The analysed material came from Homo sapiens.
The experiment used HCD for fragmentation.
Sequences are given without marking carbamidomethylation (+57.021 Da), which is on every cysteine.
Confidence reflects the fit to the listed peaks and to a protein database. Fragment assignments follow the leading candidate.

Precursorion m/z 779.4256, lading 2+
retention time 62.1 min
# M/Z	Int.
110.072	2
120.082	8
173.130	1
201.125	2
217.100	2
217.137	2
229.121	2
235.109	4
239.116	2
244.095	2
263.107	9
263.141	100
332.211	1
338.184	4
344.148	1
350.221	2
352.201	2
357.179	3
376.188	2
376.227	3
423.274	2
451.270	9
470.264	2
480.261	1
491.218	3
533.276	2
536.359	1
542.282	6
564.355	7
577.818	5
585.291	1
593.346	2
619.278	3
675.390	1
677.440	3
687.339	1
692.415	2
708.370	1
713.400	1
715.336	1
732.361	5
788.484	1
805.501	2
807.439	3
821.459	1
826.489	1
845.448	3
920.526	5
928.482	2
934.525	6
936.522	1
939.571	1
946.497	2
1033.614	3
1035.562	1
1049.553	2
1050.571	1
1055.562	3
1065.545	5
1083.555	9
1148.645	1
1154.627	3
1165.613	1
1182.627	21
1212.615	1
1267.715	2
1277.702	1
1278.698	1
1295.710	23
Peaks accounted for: y2 +PF 263.141; y3 +L 376.227; y6 +THV 713.400; y7 +I 826.489; y8 +L 939.571; b2 +FD 263.107; b3 +L 376.188; b4 +D 491.218; b5 +Q 619.278; b6 +L 732.361; b7 +I 845.448; b8 +T 946.497; b9 +H 1083.555; b9(2+) 542.282; b10 +V 1182.627; b11 +L 1295.710; b6-17 715.336; b8-18 928.482; b9-18 1065.545; b9-18(2+) 533.276; b11-18 1277.702; a2 235.109; a9 1055.562; a10 1154.627; a11 1267.715; DL-28 internal 201.125; DL internal 229.121; TH internal 239.116; DQ internal 244.095; THV internal 338.184; DLD internal 344.148; HVL internal 350.221; ITH internal 352.201; LDQ internal 357.179; ITHV internal 451.270; LDQL internal 470.264; H immonium 110.072; F immonium 120.082; b11-18 M+1 1278.698
Best match: FDLDQLITHVLPF
Conf.: very high
Mods: none | Error: +8.2 ppm | Matched intensity: 80% | Bonds covered: 10 of 12 | Protein: All-trans-retinol dehydrogenase [NAD(+)] ADH7 (ADH7, P40394) | Species: Homo sapiens | Measured neutral mass: 1556.837 Da | Order not fixed by the main ion series: F1-D2, P12-F13